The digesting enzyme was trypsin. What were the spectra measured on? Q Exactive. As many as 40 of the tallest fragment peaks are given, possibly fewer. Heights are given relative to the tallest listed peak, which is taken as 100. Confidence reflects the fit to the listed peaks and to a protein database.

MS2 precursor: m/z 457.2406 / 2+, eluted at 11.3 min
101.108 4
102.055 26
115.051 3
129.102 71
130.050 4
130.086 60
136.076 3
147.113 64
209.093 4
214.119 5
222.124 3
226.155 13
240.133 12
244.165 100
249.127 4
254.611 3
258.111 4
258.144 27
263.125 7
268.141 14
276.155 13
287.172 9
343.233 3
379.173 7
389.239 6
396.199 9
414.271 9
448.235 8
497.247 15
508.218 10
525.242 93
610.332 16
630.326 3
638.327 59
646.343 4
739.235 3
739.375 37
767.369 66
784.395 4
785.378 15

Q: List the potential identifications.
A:
  (pyro)-QRQELEK (high)

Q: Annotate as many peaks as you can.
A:
K immonium 101.108
E immonium 102.055
y1-H2O+ 129.102
y1-NH3+ 130.086
y1+ 147.113
b4-NH3++ 254.611
internal-QE 258.111
y2-H2O+ 258.144
b4++ 263.125
b2+ 268.141
y2+ 276.155
b3-NH3+ 379.173
y3+ 389.239
b3+ 396.199
parent-H2O++ 448.235
a4+ 497.247
b4-NH3+ 508.218
b4+ 525.242
a5+ 610.332
b5+ 638.327
y5+ 646.343
a6+ 739.375
b6+ 767.369

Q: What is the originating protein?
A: Thyroid peroxidase (Tpo, P35419), residues 670 to 676 (not unique: other genes encoding it, 2).

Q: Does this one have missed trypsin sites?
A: Missed cleavage count: 1; located after R2.

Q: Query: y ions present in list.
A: y1, y2, y3 and y5.

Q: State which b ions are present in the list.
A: b2, b3, b4, b5 and b6.